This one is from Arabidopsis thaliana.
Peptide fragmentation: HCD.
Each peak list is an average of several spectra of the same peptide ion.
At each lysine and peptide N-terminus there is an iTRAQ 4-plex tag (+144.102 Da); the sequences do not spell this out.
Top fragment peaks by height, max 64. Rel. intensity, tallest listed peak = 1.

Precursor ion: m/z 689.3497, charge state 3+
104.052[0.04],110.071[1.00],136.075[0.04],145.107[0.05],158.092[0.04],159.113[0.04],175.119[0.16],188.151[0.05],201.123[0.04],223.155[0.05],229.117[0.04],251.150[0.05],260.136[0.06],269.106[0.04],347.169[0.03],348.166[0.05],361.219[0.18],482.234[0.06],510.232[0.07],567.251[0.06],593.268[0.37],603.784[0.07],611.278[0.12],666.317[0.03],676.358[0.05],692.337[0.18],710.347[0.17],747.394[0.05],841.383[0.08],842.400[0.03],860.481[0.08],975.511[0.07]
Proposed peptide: DSYTVMHLDLASLDSVR
Chance of being right: 99%
Explained intensity: 93% | Backbone bonds with an ion: 12 of 16 | Stretches of unproven order: H7-L8, S12-D14, S15-V16
Fragment annotation: 104.052 (M immonium); 110.071 (H immonium); 136.075 (Y immonium); 145.107 (intact tag); 158.092 (y_1-NH3); 175.119 (y_1); 201.123 (internal-TV); 223.155 (internal-HL-CO); 229.117 (internal-LD); 251.150 (internal-HL); 260.136 (b_1); 269.106 (internal-MH); 347.169 (b_2); 361.219 (y_3); 482.234 (a_3); 510.232 (b_3); 593.268 (b_4-H2O); 603.784 (b_9++); 611.278 (b_4); 676.358 (y_6); 692.337 (b_5-H2O); 710.347 (b_5); 747.394 (y_7); 841.383 (b_6); 842.400 (b_6 isotope); 860.481 (y_8); 975.511 (y_9)